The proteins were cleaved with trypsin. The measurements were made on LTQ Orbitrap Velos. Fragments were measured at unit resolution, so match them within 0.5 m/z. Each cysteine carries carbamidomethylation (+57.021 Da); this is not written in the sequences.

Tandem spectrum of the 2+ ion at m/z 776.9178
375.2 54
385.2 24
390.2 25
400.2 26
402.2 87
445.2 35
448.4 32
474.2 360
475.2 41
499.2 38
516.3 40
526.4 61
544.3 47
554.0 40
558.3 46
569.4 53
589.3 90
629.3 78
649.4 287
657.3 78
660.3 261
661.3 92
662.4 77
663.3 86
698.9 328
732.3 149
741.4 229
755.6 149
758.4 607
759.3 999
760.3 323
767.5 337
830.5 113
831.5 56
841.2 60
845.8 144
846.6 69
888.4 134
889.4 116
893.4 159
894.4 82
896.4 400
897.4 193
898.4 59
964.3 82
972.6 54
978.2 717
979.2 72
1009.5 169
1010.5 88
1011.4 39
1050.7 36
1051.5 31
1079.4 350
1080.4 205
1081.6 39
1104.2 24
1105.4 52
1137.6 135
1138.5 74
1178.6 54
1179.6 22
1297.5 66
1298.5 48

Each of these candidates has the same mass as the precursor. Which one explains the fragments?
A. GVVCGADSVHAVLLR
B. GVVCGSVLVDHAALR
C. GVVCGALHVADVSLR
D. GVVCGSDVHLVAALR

Answer: C

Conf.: very strong
Peak identities: 759.3: y7; 896.4: y8; 474.2: y4; 1079.4: b11; 767.5: p-18^2+; 698.9: y13^2+; 760.3: y7 M+1; 649.4: y12^2+; 660.3: y6; 741.4: y7-18; 897.4: y8 M+1; 1009.5: y9; 893.4: b9; 1137.6: y11; 661.3: y6 M+1; 589.3: y5; 1010.5: y9 M+1; 894.4: b9 M+1; 964.3: b10; 657.3: b7; 629.3: a7; 1138.5: y11 M+1; 1297.5: y12; 375.2: y3; 1178.6: b12; 569.4: y11^2+; 1298.5: y12 M+1; 544.3: b6; 475.2: y4 M+1; 516.3: a6; 445.2: a5; 1179.6: b12 M+1